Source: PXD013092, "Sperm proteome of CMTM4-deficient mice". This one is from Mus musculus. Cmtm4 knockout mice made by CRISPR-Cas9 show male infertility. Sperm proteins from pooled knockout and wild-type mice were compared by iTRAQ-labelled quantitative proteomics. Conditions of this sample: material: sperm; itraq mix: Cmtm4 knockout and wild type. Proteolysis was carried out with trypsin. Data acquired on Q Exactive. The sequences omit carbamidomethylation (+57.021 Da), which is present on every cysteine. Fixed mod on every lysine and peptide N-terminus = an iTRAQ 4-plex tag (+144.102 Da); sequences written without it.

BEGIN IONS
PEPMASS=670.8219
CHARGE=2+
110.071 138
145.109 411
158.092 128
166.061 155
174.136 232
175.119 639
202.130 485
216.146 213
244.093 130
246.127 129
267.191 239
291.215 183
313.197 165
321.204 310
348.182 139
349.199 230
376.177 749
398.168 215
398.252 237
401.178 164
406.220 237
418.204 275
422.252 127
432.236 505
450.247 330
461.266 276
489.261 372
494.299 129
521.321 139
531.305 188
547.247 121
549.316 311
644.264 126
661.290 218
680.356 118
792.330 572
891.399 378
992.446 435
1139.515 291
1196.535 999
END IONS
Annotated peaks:
- y1 +R, 175.12
- y3 +NE, 418.20
- y4 +E, 547.25
- y5 +N, 661.29
- y6 +M, 792.33
- y7 +V, 891.40
- y8 +T, 992.45
- y9 +F, 1139.52
- b1 +G, 202.13
- b2 +F, 349.20
- b3 +T, 450.25
- b4 +V, 549.32
- b5 +M, 680.36
- y1-NH3, 158.09
- y3-NH3, 401.18
- y5-NH3, 644.26
- b3-H2O, 432.24
- b4-H2O, 531.31
- a1, 174.14
- a2, 321.20
- a3, 422.25
- a4, 521.32
- int(NE), 244.09
- intact tag, 145.11
Best hit: GFTVMNENER 0.99
Matched intensity: 60%
Bond coverage: 8 of 9
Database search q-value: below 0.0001
Protein match: Choline-phosphate cytidylyltransferase A (Pcyt1a, P49586)
Organism: Mus musculus
Neutral mass: 1339.629 Da